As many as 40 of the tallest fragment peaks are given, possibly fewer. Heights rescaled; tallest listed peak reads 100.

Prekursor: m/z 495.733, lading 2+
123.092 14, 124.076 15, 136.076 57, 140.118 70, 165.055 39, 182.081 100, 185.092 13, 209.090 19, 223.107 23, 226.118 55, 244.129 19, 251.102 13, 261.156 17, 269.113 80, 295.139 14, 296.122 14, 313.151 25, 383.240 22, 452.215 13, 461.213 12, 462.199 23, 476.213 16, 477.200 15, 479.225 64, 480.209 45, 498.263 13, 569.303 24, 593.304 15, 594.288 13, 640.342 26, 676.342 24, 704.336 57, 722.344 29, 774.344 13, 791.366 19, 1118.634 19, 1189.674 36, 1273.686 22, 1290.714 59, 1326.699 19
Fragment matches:
y1 182.081
y2 269.113
b2 226.118
b3 313.151
b6 594.288
b7 722.344
y2-H2O 251.102
y4-H2O 476.213
y4-NH3 477.200
b2-NH3 209.090
b3-H2O 295.139
b3-NH3 296.122
b5-H2O 479.225
b5-NH3 480.209
b7-H2O 704.336
b8-H2O 791.366
internal-PS 185.092
immonium Y 136.076
Assignment: QPSPSPQSY [99%]
PTMs: none
Elemental formula: C43H63N11O16
Theoretical neutral mass: 989.4454 Da
Bonds covered: 5 of 8
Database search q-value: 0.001
From protein: Transcription elongation factor SPT5 (SUPT5H, O00267)
Taxon: Homo sapiens
Measured neutral mass: 989.451 Da

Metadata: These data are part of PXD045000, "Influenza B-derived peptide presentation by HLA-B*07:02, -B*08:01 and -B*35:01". Sample origin: Homo sapiens. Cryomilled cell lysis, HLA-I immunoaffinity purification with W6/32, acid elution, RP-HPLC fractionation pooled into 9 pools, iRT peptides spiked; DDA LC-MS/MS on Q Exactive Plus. Take into account that no protease digestion was applied to these peptides.